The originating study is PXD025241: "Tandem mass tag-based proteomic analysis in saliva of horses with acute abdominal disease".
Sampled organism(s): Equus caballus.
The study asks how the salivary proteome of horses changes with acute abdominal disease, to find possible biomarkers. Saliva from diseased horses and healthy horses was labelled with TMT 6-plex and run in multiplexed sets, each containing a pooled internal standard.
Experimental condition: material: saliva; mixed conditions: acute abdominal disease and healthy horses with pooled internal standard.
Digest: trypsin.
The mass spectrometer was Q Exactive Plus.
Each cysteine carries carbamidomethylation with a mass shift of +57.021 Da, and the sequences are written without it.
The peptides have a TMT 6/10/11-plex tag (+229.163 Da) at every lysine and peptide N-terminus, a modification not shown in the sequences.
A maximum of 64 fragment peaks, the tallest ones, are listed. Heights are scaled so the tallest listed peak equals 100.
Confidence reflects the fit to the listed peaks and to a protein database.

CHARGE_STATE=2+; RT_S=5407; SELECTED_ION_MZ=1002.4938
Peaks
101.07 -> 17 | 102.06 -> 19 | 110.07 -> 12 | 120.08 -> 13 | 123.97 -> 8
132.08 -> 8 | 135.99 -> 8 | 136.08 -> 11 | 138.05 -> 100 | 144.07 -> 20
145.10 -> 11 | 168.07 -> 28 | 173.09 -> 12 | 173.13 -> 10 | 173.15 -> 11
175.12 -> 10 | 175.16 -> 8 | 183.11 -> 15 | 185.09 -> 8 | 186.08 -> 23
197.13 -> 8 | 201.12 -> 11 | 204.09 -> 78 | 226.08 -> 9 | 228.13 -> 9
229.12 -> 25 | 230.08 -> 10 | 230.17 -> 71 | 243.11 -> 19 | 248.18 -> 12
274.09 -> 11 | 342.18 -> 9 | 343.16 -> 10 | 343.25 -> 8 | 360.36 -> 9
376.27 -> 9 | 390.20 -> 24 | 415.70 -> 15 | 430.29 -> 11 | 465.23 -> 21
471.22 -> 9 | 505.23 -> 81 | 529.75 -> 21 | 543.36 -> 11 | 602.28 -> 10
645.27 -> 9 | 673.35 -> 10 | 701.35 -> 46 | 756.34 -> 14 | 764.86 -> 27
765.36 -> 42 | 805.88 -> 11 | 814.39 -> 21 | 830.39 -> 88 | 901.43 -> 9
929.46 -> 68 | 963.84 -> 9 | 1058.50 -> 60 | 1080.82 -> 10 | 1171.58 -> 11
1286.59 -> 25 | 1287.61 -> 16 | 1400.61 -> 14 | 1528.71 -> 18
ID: CDPVEVELDNQVVTAS
Probability correct: 99%
Modified residues: only the fixed ones
Intensity explained: 40%
Backbone bonds with an ion: 9 of 15
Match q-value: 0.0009
Neutral mass: 2002.973 Da
Specificity: one end was not made by the enzyme
Residues whose order the peaks leave open: D9-Q11, V12-S16
What each peak is: b1 at 390.20, b2 at 505.23, b3 at 602.28, b4 at 701.35, b5 at 830.39, b6 at 929.46, b7 at 1058.50, b8 at 1171.58, b11 at 1528.71, a4 at 673.35, internal NQV at 342.18, internal LDN at 343.16, internal LDNQ at 471.22, Q immonium at 101.07, E immonium at 102.06, whole tag at 230.17